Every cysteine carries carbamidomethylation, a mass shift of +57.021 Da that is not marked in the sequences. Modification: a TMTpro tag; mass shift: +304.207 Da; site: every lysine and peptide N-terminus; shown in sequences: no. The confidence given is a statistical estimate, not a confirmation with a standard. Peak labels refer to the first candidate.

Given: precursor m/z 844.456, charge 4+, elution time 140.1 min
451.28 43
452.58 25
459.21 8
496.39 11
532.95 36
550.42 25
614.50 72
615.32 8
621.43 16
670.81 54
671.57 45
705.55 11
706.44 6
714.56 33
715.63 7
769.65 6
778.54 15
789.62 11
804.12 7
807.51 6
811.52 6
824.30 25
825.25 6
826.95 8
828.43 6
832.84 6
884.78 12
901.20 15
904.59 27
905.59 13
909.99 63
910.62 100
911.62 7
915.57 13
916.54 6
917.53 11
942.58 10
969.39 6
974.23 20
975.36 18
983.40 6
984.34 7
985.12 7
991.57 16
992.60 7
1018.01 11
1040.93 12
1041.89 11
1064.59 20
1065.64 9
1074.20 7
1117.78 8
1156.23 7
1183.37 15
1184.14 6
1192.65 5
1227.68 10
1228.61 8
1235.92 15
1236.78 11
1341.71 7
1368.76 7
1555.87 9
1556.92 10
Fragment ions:
- 451.28: y1 +K
- 550.42: y2 +V
- 621.43: y3 +A
- 807.51: y5 +GE
- 904.59: y6 +P
- 991.57: y7 +S
- 496.39: y7^2
- 789.62: y13^2
- 832.84: y14^2 +S
- 909.99: y16^2 +PG
- 974.23: y17^2 +Q
- 1018.01: y18^2 +S
- 1074.20: y19^2 +I
- 917.53: b5
- 1064.59: b6 +F
- 532.95: b6^2
- 1227.68: b7 +Y
- 614.50: b7^2
- 670.81: b8^2 +I
- 714.56: b9^2 +S
- 1555.87: b10 +Q
- 778.54: b10^2
- 826.95: b11^2 +P
- 942.58: b14^2 +GSS
- 1235.92: b20^2
- 901.20: y16-H2O^2
- 1183.37: b19-H2O^2
- 905.59: y6 13C
- 992.60: y7 13C
- 1065.64: b6 13C
- 1228.61: b7 13C
- 1556.92: b10 13C
Rank 1: NEQQLFYISQPGSSVVTSLSPGEAVK as its M+1 isotope
Match probability: 55%
Close rivals: NEQQLFYISQ[+0.9840]PGSSVVTSLSPGEAVK, 20%
The 1 Da shift has two readings: isotope or deamidation.
Observed mass: 3373.795 Da (M+1 peak)

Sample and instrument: Sample: Homo sapiens. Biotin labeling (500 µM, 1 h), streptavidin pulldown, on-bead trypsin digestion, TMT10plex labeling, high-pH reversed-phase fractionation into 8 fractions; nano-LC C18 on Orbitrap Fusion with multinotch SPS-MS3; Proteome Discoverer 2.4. Recorded for this sample: strain: HEK293A; material: cells; extract: streptavidin pulldown of biotinylated proteins; multiplexed conditions: Galphaq(Q209L)-TurboID, Galphaq(wild type)-TurboID, TurboID-CaaX control. enzyme=trypsin. Setup: Orbitrap Fusion, CID. Fragments were measured at unit resolution, so match them within 0.5 m/z.